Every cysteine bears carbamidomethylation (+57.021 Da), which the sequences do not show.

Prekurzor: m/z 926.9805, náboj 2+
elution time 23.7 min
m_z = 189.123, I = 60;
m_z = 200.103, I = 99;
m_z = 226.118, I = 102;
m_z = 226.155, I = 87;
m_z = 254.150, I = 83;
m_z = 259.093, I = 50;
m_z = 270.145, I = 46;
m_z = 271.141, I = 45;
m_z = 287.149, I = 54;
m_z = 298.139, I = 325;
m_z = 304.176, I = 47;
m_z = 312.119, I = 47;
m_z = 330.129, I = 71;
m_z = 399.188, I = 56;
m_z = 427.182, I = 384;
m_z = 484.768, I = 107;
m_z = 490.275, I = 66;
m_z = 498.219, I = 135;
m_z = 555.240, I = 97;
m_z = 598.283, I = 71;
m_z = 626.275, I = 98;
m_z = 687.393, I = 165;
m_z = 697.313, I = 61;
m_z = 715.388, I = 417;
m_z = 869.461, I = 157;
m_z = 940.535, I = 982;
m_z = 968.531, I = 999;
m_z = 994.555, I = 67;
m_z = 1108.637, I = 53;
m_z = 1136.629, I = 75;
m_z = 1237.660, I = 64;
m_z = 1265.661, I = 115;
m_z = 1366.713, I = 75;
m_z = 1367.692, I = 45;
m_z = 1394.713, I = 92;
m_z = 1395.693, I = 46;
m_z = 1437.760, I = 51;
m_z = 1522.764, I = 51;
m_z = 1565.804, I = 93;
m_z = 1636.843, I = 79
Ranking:
  FRVSPQPGVPAEEAGAAVA | 99%
Formula: C82H129N23O26; Matched intensity: 83%; Backbone bonds with an ion: 10 of 18; Order taken from the database: F1-R2, V3-S4, P5-Q6, P7-G8, P10-A11, A14-G15, V18-A19
Assignments: y2+ at 189.12 | internal AGA at 200.10 | internal PGV at 254.15 | internal AGAA at 271.14 | b2-NH3+ at 287.15 | internal PAE at 298.14 | b2+ at 304.18 | internal AEE-H2O at 312.12 | internal AEE at 330.13 | internal PAEE at 427.18 | b9++ at 484.77 | b4+ at 490.28 | internal PAEEA at 498.22 | internal PAEEAG at 555.24 | a6+ at 687.39 | b6+ at 715.39 | b8+ at 869.46 | a9+ at 940.54 | b9+ at 968.53 | b11+ at 1136.63 | a12+ at 1237.66 | b12+ at 1265.66 | a13+ at 1366.71 | b13+ at 1394.71 | b15+ at 1522.76

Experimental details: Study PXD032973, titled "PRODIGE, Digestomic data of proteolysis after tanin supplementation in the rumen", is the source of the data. Source organism: Medicago x varia. The study examines how tannin supplementation affects the fate of dietary alfalfa protein along the ruminant digestive tract, using a dynamic in vitro digester under controlled conditions. Peptides and proteins released during digestion were identified by high-resolution LC-MS/MS with label-free quantitation. Peptides from in vitro digestion extracted as in published meat-digestion protocol; identification by high-resolution LC-MS/MS (LTQ Orbitrap Velos, Q Exactive HF), label-free quantitation of peptidomic and proteomic data. These peptides were analyzed without prior protease digestion.